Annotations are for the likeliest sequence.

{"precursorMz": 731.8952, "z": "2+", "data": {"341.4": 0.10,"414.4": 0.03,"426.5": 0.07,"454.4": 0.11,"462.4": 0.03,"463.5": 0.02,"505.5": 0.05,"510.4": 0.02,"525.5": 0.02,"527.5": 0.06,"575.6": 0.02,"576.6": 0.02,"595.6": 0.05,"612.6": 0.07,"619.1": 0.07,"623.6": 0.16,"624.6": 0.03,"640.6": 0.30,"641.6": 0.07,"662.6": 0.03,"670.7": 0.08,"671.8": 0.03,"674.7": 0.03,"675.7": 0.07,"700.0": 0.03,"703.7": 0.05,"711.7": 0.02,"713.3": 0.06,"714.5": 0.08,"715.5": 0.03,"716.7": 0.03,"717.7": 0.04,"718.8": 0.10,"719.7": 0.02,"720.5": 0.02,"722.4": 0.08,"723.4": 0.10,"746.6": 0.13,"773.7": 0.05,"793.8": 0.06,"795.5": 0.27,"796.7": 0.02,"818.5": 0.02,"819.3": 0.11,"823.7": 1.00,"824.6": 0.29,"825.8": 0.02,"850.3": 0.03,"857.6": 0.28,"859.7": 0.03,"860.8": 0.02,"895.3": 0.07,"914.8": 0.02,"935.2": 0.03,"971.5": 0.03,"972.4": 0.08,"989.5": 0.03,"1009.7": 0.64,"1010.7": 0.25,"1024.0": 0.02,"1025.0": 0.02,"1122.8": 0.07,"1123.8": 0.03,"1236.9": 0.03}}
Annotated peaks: 341.4 is b3 | 426.5 is a4 | 454.4 is b4 | 505.5 is y8^2+ | 612.6 is a5 | 619.1 is y10^2+ | 623.6 is b5-17 | 624.6 is b5-17 M+1 | 640.6 is b5 | 641.6 is b5 M+1 | 723.4 is prec-18^2+ | 823.7 is y7 | 1009.7 is y8 | 1010.7 is y8 M+1 | 1122.8 is y9 | 1123.8 is y9 M+1 | 1236.9 is y10
Call: LLNIWPSM(+15.99)FGLR (confidence 0.99)
PTMs: oxidation on M8
Chemical formula: C69H107N17O16S
Calculated monoisotopic mass: 1461.7802 Da
Explained intensity: 54%
Bond coverage: 4 of 11
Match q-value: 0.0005
Precursor neutral mass: 1461.776 Da

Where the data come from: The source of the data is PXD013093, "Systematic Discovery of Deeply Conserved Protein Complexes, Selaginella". Sample species: Selaginella moellendorffii. Native extract in Tris/NaCl/NP40 buffer; SEC or triple-column ion exchange (PolyWax, PolyWax, PolyCAT) HPLC fractionation; SP3 or ultrafiltration buffer exchange, reduction/alkylation, trypsin digest, C18 desalting; 75 min data-dependent LC-MS/MS on Orbitrap Fusion/Lumos. Sample details: run type: fraction series; material: green tissue; extract: native protein extract, size exclusion chromatography; fraction: SEC fraction 23. enzyme=trypsin. The instrument in this experiment was Orbitrap Fusion Lumos. MS2 resolution: low (0.5 m/z tolerance).